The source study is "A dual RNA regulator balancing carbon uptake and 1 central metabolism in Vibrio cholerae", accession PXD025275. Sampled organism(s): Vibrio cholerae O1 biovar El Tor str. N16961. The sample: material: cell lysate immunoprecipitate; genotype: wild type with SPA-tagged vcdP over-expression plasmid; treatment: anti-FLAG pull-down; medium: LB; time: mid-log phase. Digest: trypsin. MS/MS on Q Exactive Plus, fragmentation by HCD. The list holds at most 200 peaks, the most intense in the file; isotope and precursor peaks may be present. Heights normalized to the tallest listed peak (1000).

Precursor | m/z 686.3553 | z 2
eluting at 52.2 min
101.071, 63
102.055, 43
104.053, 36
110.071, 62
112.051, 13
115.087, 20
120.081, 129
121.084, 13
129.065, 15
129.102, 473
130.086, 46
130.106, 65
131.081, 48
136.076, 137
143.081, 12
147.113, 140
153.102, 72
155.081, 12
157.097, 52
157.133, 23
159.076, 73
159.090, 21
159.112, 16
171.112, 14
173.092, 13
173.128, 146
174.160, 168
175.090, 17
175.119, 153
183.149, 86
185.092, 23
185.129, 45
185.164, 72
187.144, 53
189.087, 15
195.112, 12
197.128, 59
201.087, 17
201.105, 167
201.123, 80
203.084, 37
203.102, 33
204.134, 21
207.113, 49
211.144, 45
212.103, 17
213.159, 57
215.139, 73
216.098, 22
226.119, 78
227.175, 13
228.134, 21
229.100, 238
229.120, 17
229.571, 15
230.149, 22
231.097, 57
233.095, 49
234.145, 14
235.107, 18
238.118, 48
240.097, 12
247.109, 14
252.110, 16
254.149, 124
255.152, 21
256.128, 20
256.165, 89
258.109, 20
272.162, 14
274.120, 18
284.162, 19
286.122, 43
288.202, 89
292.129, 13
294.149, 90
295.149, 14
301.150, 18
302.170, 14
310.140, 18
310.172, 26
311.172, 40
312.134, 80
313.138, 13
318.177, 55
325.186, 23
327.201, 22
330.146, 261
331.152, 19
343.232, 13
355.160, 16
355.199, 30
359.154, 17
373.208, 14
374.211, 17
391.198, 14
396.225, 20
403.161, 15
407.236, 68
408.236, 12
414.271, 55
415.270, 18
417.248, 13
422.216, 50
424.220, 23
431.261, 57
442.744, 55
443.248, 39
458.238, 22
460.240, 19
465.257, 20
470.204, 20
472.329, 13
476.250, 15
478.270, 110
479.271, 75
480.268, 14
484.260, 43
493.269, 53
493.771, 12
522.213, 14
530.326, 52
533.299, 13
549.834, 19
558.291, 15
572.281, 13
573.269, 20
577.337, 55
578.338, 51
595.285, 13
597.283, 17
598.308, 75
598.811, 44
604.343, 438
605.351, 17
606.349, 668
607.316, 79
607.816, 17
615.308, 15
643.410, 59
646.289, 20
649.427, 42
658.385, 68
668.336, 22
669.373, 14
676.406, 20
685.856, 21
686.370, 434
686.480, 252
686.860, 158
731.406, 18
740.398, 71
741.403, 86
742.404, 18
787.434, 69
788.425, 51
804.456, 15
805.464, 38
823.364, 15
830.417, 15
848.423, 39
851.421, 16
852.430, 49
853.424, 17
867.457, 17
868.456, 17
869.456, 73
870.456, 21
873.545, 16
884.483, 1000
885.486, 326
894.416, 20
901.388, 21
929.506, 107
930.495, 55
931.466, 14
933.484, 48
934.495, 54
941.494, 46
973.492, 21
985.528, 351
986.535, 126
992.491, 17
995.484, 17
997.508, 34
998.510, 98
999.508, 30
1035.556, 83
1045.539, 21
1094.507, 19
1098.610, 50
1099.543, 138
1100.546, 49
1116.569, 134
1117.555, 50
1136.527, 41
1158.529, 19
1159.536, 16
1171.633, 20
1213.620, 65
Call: ASPMTPEQIEIR (90%)
Modifications: none
Elemental formula: C58H98N16O20S
Theoretical neutral mass: 1370.6864 Da
Precursor error: +7.0 ppm
Matched intensity: 31%
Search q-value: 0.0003
Stretches of unproven order: A1-S2
Peak labels: 884.483 [y7], 985.528 [y8], 885.486 [y7 M+1], 330.146 [PMT internal], 175.119 [y1], 1099.543 [y9-NH3], 1116.569 [y9], 986.535 [y8 M+1], 288.202 [y2], 312.134 [PMT-H2O internal], 607.316 [y10 2+], 598.308 [y10-H2O 2+], 159.076 [b2], 787.434 [y6], 658.385 [y5], 1213.620 [y10], 101.071 [imm. Q], 442.744 [y7 2+], 493.269 [y8 2+], 530.326 [y4], 1100.546 [y9-NH3 M+1], 238.118 [b3-H2O], 131.081 [a2], 598.811 [y10-H2O 2+ M+1], 484.260 [y8-H2O 2+], 102.055 [imm. E], 443.248 [y7 2+ M+1], 104.053 [imm. M], 228.134 [a3], 470.204 [b5-H2O], 256.128 [b3], 331.152 [PMT internal M+1], 867.457 [y7-NH3], 597.283 [PEQIE internal], 868.456 [y7-NH3 M+1], 607.816 [y10 2+ M+1], 355.160 [PEQ internal], 417.248 [y3], 313.138 [PMT-H2O internal M+1], 493.771 [y8 2+ M+1]